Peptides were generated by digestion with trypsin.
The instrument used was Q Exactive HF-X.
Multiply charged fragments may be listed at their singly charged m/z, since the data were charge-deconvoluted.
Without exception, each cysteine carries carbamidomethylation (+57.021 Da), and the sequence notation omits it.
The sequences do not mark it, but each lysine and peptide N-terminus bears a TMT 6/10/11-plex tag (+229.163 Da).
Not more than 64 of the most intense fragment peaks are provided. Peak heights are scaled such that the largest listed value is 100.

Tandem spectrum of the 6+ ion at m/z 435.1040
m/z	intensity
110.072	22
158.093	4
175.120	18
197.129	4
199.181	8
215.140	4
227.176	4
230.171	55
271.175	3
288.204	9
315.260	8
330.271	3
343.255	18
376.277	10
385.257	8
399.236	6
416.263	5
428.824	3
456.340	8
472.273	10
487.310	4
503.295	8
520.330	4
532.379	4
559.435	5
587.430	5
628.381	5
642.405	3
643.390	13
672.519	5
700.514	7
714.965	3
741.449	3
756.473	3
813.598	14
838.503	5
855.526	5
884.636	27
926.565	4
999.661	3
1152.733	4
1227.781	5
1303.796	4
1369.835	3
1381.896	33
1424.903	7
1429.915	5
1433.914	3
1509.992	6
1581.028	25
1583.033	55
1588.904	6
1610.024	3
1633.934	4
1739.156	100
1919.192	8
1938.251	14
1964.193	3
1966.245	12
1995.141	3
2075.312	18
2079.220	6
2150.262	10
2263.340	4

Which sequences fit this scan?
ILADKEVKRPQHSQLR
Certainty: high

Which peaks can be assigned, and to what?
m/z 175.120: y1 +R
m/z 288.204: y2 +L
m/z 416.263: y3 +Q
m/z 503.295: y4 +S
m/z 1964.193: y12
m/z 2079.220: y13 +D
m/z 2150.262: y14 +A
m/z 2263.340: y15 +L
m/z 343.255: b1 +I
m/z 456.340: b2 +L
m/z 642.405: b4 +AD
m/z 999.661: b5 +K
m/z 1227.781: b7 +EV
m/z 1966.245: b11
m/z 158.093: y1-NH3
m/z 271.175: y2-NH3
m/z 399.236: y3-NH3
m/z 315.260: a1
m/z 1938.251: a11
m/z 110.072: imm. H
m/z 230.171: tag ion